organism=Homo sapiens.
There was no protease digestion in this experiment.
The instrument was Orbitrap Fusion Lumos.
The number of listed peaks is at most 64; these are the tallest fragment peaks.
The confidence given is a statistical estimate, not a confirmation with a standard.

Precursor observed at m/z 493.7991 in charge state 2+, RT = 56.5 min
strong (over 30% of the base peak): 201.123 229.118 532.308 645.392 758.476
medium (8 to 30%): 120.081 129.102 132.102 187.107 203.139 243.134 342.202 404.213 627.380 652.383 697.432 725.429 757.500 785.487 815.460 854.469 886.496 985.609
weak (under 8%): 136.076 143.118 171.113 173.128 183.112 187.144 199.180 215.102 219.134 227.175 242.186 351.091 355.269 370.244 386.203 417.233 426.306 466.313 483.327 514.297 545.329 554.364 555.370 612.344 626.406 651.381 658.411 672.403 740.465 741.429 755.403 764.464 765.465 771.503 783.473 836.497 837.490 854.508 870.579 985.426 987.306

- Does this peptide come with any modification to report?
  No modification to report.

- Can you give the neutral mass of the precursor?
  A neutral mass of 985.584 Da follows from (m/z − 1.00728) × 2.

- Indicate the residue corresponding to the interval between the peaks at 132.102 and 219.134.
  The gap amounts to 87.032; the matching residue is serine (S) at residue mass 87.032.

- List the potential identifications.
  DLLLKQGSL - 99%

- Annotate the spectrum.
  132.102 → y1
199.180 → int. LL-28
201.123 → a2
219.134 → y2
227.175 → int. LL
229.118 → b2
242.186 → int. LK
342.202 → b3
355.269 → int. LLK
370.244 → int. LKQ
386.203 → y4-18
404.213 → y4
483.327 → int. LLKQ
514.297 → y5-18
532.308 → y5
627.380 → y6-18
645.392 → y6
740.465 → y7-18
758.476 → y7

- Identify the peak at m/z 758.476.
  Assignment for m/z 758.476: y7, i.e. the last 7 residues (LLKQGSL), charge 1+.

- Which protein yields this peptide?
  Zinc finger BED domain-containing protein 5 (ZBED5, Q49AG3), residues 37 to 45.

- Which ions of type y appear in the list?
  y1, y2, y4, y5, y6 and y7.

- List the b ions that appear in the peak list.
  b2 and b3.